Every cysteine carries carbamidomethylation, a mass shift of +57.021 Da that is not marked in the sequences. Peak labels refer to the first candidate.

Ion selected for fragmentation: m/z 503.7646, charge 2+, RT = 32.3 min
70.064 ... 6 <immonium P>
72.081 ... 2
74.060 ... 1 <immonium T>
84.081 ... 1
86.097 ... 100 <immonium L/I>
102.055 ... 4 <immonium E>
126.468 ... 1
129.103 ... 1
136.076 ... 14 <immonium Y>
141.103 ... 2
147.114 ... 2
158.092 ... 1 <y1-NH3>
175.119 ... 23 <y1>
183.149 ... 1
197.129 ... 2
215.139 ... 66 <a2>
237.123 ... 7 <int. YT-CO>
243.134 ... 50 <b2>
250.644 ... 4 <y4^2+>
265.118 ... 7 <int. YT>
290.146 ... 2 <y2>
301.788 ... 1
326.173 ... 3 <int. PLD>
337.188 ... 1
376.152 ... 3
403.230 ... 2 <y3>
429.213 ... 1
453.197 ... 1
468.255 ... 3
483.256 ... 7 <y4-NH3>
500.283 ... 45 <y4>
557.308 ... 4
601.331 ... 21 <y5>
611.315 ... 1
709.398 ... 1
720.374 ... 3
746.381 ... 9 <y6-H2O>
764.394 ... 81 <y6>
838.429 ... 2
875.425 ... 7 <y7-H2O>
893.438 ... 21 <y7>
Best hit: IEYTPLDR
Conf.: 0.99
Molecular formula: C45H71N11O15 | Error: +1.5 ppm | Matched intensity: 93% | Cleavages seen: 7 of 7 | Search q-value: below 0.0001 | Protein: Cytochrome P450 55A2 (SMACR_06378, A0A8S8ZM84)

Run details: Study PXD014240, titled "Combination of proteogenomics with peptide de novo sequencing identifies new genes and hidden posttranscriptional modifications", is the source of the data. Sample origin: Sordaria macrospora. Sample conditions: strain: R19027 (wild type); genotype: wild type; genome: PRJNA391581; material: mycelium; time: 7 days; medium: BMM liquid medium; method: trypsin digestion, pH 8. Digested with trypsin.